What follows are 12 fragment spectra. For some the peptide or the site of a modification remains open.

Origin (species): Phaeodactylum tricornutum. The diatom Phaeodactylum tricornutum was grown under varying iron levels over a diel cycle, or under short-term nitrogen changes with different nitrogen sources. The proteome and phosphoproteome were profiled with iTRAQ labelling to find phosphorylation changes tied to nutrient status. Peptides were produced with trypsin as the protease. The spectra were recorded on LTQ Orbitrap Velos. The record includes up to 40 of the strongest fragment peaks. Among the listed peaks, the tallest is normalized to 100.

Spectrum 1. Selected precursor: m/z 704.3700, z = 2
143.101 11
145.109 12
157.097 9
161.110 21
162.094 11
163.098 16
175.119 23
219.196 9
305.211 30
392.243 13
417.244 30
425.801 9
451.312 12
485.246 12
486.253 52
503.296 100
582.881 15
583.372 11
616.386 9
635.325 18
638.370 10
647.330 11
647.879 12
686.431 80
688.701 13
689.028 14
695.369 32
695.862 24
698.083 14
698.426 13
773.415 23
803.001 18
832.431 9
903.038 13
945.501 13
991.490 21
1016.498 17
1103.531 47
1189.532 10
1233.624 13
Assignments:
175.119,y(1)
417.244,y(3)
773.415,y(7)
1016.498,y(10)
392.243,b(1)
635.325,b(4)
991.490,b(8)
1233.624,b(10)
695.369,p-H2O 2+
695.862,p-NH3 2+
305.211,tag ion
Ranked matches: {"(+304.21)-SAGDAVADLER": "90%"}
Error: -3.8 ppm; Order taken from the database: A2-D4, A5-D8, L9-E10

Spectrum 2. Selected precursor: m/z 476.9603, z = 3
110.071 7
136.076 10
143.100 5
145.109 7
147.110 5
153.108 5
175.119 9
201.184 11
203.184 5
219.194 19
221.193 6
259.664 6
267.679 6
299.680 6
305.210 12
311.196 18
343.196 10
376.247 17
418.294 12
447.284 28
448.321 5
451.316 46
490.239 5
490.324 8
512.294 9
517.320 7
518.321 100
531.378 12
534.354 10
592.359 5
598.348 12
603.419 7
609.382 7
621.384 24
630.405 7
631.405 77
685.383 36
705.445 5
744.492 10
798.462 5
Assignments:
451.316,y(1)
598.348,y(2)
299.680,y(2) 2+
685.383,y(3)
343.196,y(3) 2+
798.462,y(4)
376.247,b(1)
447.284,b(2)
518.321,b(3)
631.405,b(4)
744.492,b(5)
534.354,y(2)-CH4SO
267.679,y(2)-CH4SO 2+
621.384,y(3)-CH4SO
311.196,y(3)-CH4SO 2+
490.324,a(3)
305.210,tag ion
Ranked matches: {"(+304.21)-AAALLSM(+15.99)K(+304.21)": "99%"}
Error: -2.8 ppm; Order taken from the database: none

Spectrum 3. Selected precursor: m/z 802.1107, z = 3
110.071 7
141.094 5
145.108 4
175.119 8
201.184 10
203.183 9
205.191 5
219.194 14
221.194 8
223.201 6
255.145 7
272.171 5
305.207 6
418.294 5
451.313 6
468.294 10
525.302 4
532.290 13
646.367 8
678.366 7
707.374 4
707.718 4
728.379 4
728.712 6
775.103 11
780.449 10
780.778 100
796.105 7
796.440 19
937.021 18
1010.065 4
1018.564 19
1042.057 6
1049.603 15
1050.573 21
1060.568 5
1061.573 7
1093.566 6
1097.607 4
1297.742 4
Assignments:
175.119,y(1)
272.171,y(2)
532.290,y(4)
678.366,y(8) 2+
1049.603,b(6)
525.302,b(6) 2+
937.021,b(10) 2+
255.145,y(2)-NH3
468.294,y(4)-CH4SO
646.367,y(8)-CH4SO 2+
780.778,p-CH4SO 3+
796.105,p-H2O 3+
796.440,p-NH3 3+
Ranked matches: {"(+304.21)-RVFINDK(+304.21)FEDLM(+15.99)PR": "90%"}
Error: -3.8 ppm; Order taken from the database: R1-D6, K7-D10, L11-M12

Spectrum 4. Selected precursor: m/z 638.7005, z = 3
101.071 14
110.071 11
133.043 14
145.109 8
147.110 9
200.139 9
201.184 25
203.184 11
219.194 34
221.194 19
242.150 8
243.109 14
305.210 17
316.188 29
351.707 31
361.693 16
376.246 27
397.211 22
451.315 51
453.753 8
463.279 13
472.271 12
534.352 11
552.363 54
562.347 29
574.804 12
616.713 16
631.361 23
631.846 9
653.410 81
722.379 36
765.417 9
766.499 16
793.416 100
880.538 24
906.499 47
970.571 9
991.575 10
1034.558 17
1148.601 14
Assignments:
451.315,y(1)
552.363,y(2)
653.410,y(3)
766.499,y(4)
880.538,y(5)
376.246,b(1)
463.279,b(2)
562.347,b(3)
722.379,b(4)
793.416,b(5)
906.499,b(6)
1034.558,b(7)
1148.601,b(8)
991.575,y(6)-NH3
534.352,a(3)
765.417,a(5)
242.150,int(LQ)
243.109,int(QN)
316.188,int(LTT)
101.071,imm. Q
133.043,imm. C(cam)
305.210,tag ion
Ranked matches: {"(+304.21)-ASVC(+57.02)ALQNLTTK(+304.21)": "99%"}
Error: -3.6 ppm; Order taken from the database: none

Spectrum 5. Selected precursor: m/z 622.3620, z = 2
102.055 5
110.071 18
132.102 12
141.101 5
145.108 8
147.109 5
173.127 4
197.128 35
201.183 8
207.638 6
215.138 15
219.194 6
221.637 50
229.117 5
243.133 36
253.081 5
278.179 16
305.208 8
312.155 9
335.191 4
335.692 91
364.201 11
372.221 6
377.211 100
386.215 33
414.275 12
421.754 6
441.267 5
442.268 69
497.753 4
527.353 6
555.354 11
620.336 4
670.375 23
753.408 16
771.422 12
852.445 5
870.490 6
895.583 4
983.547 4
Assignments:
132.102,y(1)
442.268,b(1)
555.354,b(2)
670.375,b(3)
771.422,b(4)
386.215,b(4) 2+
870.490,b(5)
243.133,y(2)-H2O
753.408,b(4)-H2O
377.211,b(4)-H2O 2+
414.275,a(1)
527.353,a(2)
229.117,int(LD)
102.055,imm. E
110.071,imm. H
305.208,tag ion
Ranked matches: {"(+304.21)-HLDTVLEI": "99%"}
Error: -2.6 ppm; Order taken from the database: L6-E7

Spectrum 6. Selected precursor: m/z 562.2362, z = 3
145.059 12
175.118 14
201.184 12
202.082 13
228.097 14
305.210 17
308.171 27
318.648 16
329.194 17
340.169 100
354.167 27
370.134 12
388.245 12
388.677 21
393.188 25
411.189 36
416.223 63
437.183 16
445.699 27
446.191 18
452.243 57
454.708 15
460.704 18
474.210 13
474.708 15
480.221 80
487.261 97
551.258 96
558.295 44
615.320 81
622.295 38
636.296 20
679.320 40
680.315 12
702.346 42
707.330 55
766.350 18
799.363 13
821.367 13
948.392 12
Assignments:
175.118,y(1)
393.188,y(3)
480.221,y(4)
551.258,y(5)
622.295,y(6)
679.320,y(7)
340.169,y(7) 2+
766.350,y(8)
452.243,b(1)
329.194,y(3)-CH4SO
416.223,y(4)-CH4SO
487.261,y(5)-CH4SO
558.295,y(6)-CH4SO
615.320,y(7)-CH4SO
702.346,y(8)-CH4SO
636.296,b(3)-H3PO4
707.330,b(4)-H3PO4
821.367,b(5)-H3PO4
145.059,int(SG)
202.082,int(NS)
305.210,tag ion
Ranked matches: {"(+304.21)-M(+15.99)DS(+79.97)ANSGAASAM(+15.99)R": "99%"}
Error: -1.9 ppm; Order taken from the database: D2-N5, A11-M12

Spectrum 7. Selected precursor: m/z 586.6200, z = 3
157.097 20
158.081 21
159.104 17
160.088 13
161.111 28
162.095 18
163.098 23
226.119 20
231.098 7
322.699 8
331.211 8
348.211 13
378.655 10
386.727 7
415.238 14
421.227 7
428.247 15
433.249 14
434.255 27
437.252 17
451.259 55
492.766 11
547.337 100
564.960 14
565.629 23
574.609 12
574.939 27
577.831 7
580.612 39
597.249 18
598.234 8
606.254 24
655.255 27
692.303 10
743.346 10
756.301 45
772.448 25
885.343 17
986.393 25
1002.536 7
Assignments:
598.234,y(4)
655.255,y(5)
756.301,y(6)
378.655,y(6) 2+
885.343,y(7)
986.393,y(8)
606.254,y(10) 2+
434.255,b(1)
547.337,b(2)
772.448,b(4)
1002.536,b(6)
692.303,y(6)-CH4SO
597.249,y(10)-H2O 2+
580.612,p-H2O 3+
226.119,int(PQ)
231.098,int(TE)
Ranked matches: {"(+304.21)-ELPQTETGEM(+15.99)M(+15.99)R": "99%"}
Error: +5.9 ppm; Order taken from the database: P3-Q4, E9-R12

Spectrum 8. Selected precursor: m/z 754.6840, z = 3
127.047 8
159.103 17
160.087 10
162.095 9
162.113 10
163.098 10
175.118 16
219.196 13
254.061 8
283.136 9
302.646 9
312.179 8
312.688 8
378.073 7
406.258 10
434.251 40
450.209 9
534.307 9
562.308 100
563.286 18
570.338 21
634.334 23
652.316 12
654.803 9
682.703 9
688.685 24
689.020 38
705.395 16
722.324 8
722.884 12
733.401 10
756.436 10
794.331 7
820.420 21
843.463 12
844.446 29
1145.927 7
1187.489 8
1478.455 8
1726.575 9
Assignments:
175.118,y(1)
450.209,y(3)
563.286,y(4)
634.334,y(5)
733.401,y(6)
820.420,y(7)
434.251,b(1)
562.308,b(2)
844.446,b(5)
406.258,a(1)
534.307,a(2)
283.136,int(QPG)
Ranked matches: {"(+304.21)-EQPGQQESSS(+79.97)SVALQM(+15.99)R": "35%", "(+304.21)-EQPGQQESS(+79.97)SSVALQM(+15.99)R": "30%", "(+304.21)-EQPGQQES(+79.97)SSSVALQM(+15.99)R": "30%"}
Localization is not certain.

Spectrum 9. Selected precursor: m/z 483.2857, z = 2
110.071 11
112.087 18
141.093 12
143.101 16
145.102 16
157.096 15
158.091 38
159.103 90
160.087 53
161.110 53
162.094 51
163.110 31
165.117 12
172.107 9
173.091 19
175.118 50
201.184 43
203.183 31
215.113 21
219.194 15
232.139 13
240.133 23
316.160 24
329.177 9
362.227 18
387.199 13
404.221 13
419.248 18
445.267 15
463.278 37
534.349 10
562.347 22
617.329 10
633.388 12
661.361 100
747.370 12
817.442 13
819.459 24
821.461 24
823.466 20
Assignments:
175.118,y(1)
232.139,y(2)
404.221,y(4)
362.227,b(1)
463.278,b(2)
562.347,b(3)
633.388,b(4)
158.091,y(1)-NH3
215.113,y(2)-NH3
316.160,y(3)-NH3
387.199,y(4)-NH3
445.267,b(2)-H2O
534.349,a(3)
329.177,int(VATG)
112.087,imm. R-NH3
Ranked matches: {"(+304.21)-GTVATGR": "98%"}
Error: -4.1 ppm; Order taken from the database: none

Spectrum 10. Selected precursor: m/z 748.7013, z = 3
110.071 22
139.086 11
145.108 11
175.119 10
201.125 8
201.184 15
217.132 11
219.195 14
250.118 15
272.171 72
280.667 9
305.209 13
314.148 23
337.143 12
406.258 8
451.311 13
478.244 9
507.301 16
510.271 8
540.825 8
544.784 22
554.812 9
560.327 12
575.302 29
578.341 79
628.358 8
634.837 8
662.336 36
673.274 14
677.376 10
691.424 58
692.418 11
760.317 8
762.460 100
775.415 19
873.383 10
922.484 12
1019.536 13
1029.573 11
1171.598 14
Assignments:
175.119,y(1)
272.171,y(2)
673.274,y(5)
337.143,y(5) 2+
760.317,y(6)
873.383,y(7)
406.258,b(1)
507.301,b(2)
578.341,b(3)
691.424,b(4)
762.460,b(5)
478.244,y(4)-H3PO4
575.302,y(5)-H3PO4
662.336,y(6)-H3PO4
775.415,y(7)-H3PO4
922.484,y(8)-H3PO4
1019.536,y(9)-H3PO4
510.271,y(9)-H3PO4 2+
560.327,b(3)-H2O
1029.573,b(8)-H3PO4
110.071,imm. H
305.209,tag ion
Ranked matches: {"(+304.21)-TTAIAPTS(+79.97)PFLSPHS(+79.97)PR": "80%", "(+304.21)-TTAIAPT(+79.97)SPFLSPHS(+79.97)PR": "10%"}
Localization is not certain.

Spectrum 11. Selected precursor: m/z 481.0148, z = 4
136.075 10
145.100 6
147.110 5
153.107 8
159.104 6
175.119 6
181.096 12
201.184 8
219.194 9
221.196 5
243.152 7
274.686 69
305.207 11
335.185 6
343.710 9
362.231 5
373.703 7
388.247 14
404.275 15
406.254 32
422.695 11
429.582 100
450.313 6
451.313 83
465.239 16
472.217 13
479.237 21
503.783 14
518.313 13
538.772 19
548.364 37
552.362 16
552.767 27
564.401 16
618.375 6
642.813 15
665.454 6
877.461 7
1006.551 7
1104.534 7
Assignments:
451.313,y(1)
548.364,y(2)
274.686,y(2) 2+
422.695,b(4) 2+
479.237,b(5) 2+
1104.534,b(6)
552.767,b(6) 2+
373.703,b(4)-H3PO4 2+
1006.551,b(6)-H3PO4
503.783,b(6)-H3PO4 2+
642.813,b(8)-H2O 2+
305.207,tag ion
Ranked matches: {"(+304.21)-RTS(+79.97)DIFPTAPK(+304.21)": "70%", "(+304.21)-RT(+79.97)SDIFPTAPK(+304.21)": "25%"}
Localization is not certain.

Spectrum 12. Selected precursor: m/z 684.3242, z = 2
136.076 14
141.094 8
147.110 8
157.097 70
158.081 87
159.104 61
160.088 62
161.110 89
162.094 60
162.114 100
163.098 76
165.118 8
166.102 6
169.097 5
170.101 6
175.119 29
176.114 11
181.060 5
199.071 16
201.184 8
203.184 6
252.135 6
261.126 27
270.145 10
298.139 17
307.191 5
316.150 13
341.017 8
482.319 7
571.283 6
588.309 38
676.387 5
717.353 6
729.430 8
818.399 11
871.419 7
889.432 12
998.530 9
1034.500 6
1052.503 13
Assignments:
175.119,y(1)
588.309,y(6)
717.353,y(7)
818.399,y(8)
889.432,y(9)
1052.503,y(10)
316.150,b(3)
571.283,y(6)-NH3
871.419,y(9)-H2O
199.071,b(2)-H2O
298.139,b(3)-H2O
136.076,imm. Y
Ranked matches: {"(+42.01)-SSVYATEPATSGR": "99%"}
Error: -1.9 ppm; Order taken from the database: S1-V3, P8-G12